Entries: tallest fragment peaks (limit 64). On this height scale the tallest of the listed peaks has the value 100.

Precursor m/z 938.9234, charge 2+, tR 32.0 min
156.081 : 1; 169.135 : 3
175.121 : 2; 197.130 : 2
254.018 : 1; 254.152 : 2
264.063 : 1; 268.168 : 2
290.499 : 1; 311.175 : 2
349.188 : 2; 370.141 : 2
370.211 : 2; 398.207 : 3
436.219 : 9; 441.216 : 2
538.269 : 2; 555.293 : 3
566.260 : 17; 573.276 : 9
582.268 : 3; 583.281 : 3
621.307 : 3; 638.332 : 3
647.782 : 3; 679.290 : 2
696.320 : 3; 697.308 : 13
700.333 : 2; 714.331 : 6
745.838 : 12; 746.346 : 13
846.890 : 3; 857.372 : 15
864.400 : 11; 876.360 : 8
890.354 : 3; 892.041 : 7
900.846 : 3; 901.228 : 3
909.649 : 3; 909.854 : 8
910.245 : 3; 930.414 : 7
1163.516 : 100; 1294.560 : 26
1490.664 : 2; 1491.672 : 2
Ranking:
1. ANSGGPVMPSDYQHSSSR | 99%
Modifications: none
Molecular formula: C76H117N25O29S
From protein: Cyclin-dependent kinase 19 (CDK19, Q9BWU1)
Protein positions: 447-464
Species: Homo sapiens
Neutral mass: 1875.832 Da
Peak annotations: 175.121 [y1], 349.188 [y3], 436.219 [y4], 573.276 [y5], 864.400 [y7], 1163.516 [y10], 582.268 [y10^2], 1294.560 [y11], 647.782 [y11^2], 697.308 [y12^2], 1490.664 [y13], 745.838 [y13^2], 583.281 [b7], 714.331 [b8], 370.141 [b5-NH3], 566.260 [b7-NH3], 696.320 [b8-H2O], 555.293 [a7], 930.414 [precursor-NH3^2], 169.135 [int. PV-CO], 197.130 [int. PV], 254.152 [int. GPV], 311.175 [int. GGPV], 746.346 [y13^2 M+1], 1491.672 [y13 M+1]

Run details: The sample was taken from Homo sapiens. The method of fragmentation was HCD.